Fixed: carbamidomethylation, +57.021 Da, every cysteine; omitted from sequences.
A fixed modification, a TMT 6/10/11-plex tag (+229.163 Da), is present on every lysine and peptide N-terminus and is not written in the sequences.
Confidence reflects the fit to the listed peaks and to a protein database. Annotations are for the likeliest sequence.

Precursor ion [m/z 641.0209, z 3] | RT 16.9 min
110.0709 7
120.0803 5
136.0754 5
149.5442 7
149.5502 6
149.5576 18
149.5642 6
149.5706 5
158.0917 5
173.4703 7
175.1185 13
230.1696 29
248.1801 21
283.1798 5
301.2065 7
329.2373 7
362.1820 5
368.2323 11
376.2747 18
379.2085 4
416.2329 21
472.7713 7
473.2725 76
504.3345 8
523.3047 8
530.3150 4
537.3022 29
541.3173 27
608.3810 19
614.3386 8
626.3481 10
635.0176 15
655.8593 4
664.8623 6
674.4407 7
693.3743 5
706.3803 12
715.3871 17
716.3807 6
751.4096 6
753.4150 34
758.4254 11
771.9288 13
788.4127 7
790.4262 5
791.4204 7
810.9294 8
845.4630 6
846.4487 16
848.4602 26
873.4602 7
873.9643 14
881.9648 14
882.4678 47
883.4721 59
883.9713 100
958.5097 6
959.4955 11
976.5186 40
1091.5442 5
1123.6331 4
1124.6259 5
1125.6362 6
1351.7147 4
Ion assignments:
- 120.08: immonium F
- 158.09: y1-17
- 175.12: y1
- 230.17: intact tag
- 301.21: b1
- 362.18: y3-17
- 379.21: y3
- 416.23: b2
- 473.27: b5^2+
- 530.32: int. DGK
- 537.30: b6^2+
- 614.34: b8^2+
- 635.02: precursor-18^3+
- 655.86: b9-18^2+
- 664.86: b9^2+
- 706.38: b10-18^2+
- 715.39: b10^2+
- 751.41: y7
- 753.42: y12^2+
- 771.93: b11^2+
- 810.93: y13^2+
- 845.46: b12^2+
- 848.46: y8
- 873.96: b13^2+
- 958.51: y9-18
- 959.50: y9-17
- 976.52: y9
- 1091.54: y10
Sequence: ADGKDQPGTTIFGR
Estimated confidence: secure
Alternatives: none found
Elemental formula: C78[13C]8H139N21[15N]2O26 | Error: -3.2 ppm | Matched intensity: 46% | Cleavages seen: 12 of 13 | Protein: 3-hydroxy-3-methylglutaryl coenzyme A reductase (CTHT_0055290, G0SBZ0) | Position in protein: 460-473 | Organism: Chaetomium thermophilum | Stretches of unproven order: G3-K4

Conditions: The sample under study is from Thermochaetoides thermophila. Recorded for this sample: strain: CGMCC 3.17990; material: mycelium; medium: CCM medium; time: 3 days growth; temperature: 30, 50 and 55 °C mixed in one TMT set; fraction: 6. Proteolytic enzyme: trypsin. Spectra from Q Exactive Plus, fragmentation method HCD.